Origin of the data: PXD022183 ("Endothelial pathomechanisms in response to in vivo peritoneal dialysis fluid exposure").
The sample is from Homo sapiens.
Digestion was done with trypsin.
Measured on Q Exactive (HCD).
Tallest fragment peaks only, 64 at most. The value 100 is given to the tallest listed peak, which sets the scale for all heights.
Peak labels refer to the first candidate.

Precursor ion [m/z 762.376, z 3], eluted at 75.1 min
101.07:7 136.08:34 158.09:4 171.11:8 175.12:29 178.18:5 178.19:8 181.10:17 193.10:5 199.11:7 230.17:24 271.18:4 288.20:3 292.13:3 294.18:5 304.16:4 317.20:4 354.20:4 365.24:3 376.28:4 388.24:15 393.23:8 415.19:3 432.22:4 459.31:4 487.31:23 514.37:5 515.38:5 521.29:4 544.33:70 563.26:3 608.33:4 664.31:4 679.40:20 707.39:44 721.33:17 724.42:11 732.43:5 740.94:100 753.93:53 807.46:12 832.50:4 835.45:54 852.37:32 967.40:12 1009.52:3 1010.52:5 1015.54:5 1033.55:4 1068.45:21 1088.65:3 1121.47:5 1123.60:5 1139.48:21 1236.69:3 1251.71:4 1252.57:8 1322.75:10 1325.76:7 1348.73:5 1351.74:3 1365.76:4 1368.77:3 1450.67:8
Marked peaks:
175.12	y1 +R
304.16	y2 +E
432.22	y3 +Q
563.26	y4 +M
664.31	y5 +T
721.33	y6 +G
852.37	y7 +M
967.40	y8 +D
1068.45	y9 +T
1139.48	y10 +A
1252.57	y11 +L
1450.67	y13 +PT
317.20	b1 +[+229.1629]-S
388.24	b2 +A
487.31	b3 +V
544.33	b4 +G
707.39	b5 +Y
835.45	b6 +Q
1033.55	b8 +PT
158.09	y1-NH3
415.19	y3-NH3
1121.47	y10-H2O
1015.54	b8-H2O
459.31	a3
679.40	a5
807.46	a6
171.11	int. AV
181.10	int. PT-H2O
199.11	int. PT
292.13	int. YQ
101.07	Imm-Q
136.08	Imm-Y
230.17	tag ion
Best match: [+229.1629]-SAVGYQPTLATDMGTMQER (firm, 99%)
Mods: a TMT 6/10/11-plex tag on the N-terminus
Elemental formula: C93[13C]4H158N25[15N]O33S2
Intensity explained: 64%
Backbone bonds with an ion: 17 of 18
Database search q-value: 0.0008
Species: Homo sapiens
Measured neutral mass: 2284.106 Da